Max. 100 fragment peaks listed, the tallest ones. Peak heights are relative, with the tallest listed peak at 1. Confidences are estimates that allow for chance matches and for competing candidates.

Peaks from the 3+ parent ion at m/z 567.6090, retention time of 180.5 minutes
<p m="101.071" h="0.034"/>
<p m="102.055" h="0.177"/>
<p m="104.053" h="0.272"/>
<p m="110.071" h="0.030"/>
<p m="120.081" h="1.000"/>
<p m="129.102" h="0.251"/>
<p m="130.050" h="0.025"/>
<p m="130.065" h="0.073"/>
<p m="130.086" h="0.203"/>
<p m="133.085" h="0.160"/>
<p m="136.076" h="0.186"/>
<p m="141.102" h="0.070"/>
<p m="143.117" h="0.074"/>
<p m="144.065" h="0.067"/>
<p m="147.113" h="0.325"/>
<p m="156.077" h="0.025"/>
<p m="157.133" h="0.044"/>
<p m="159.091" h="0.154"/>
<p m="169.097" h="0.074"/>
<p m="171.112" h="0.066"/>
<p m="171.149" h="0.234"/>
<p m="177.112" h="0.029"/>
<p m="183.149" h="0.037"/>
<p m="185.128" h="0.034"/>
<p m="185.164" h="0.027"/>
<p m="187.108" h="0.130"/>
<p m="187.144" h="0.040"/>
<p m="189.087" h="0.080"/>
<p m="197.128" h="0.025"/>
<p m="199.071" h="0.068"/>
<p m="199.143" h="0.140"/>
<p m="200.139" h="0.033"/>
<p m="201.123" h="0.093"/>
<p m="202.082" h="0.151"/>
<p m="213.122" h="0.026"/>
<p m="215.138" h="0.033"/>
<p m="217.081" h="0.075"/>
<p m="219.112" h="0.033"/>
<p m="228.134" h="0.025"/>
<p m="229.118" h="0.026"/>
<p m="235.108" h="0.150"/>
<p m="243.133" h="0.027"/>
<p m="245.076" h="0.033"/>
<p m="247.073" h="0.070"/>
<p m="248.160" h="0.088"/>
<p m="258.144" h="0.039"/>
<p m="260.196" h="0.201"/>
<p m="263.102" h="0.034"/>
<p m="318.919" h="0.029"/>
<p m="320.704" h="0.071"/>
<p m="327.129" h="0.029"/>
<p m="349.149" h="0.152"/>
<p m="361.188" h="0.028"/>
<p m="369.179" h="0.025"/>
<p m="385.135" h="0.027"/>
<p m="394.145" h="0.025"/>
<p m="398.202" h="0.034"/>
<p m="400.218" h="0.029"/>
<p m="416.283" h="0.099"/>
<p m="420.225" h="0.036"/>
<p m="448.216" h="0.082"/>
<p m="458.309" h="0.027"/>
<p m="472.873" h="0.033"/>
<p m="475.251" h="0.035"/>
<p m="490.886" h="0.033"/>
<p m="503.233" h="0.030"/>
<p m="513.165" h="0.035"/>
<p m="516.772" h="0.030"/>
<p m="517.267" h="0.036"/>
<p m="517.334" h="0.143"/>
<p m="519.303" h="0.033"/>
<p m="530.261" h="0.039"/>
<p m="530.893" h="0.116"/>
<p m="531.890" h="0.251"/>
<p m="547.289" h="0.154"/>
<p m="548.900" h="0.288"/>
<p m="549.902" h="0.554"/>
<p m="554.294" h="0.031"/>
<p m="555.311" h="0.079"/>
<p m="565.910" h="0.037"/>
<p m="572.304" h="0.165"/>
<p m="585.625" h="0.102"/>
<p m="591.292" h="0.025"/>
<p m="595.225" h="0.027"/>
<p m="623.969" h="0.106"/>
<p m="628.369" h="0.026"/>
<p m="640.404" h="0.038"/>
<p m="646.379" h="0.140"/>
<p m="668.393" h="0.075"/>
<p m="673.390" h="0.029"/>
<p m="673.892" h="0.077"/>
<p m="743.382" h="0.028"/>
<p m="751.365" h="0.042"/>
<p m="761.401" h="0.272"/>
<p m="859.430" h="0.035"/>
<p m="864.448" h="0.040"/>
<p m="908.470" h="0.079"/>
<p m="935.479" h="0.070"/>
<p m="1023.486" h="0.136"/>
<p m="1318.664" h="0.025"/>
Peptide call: VVSNFMDFDETGVLK
Conf.: near certain, 99%
Runners-up: none found
Modifications: none; Formula: C76H117N17O25S; Theoretical neutral mass: 1699.8127 Da; Bonds covered: 11 of 14; Source protein: Cytosolic 5'-nucleotidase 3A (NT5C3A, Q9H0P0); Position in protein: 226-240; Species: Homo sapiens; Neutral mass: 1699.805 Da
Annotated peaks:
mz,ion
102.055,imm. E
104.053,imm. M
120.081,imm. F
129.102,y1-18
130.086,y1-17
147.113,y1
171.149,a2
199.143,b2
258.144,int TGV
260.196,y2
349.149,int SNF
394.145,int FMD
400.218,b4
416.283,y4
448.216,int VSNF
517.334,y5
530.261,b5-17
547.289,b5
628.369,y6-18
646.379,y6
743.382,y7-18
761.401,y7
908.470,y8
1023.486,y9

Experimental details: The sample under study is from Homo sapiens. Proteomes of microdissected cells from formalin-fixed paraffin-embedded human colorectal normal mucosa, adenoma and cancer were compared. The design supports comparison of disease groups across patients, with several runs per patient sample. Recorded for this sample: material: colorectal tissue, microdissected cells (FFPE); clinical group: normal mucosa. The proteins had been digested by trypsin. Precursor fragmentation: HCD.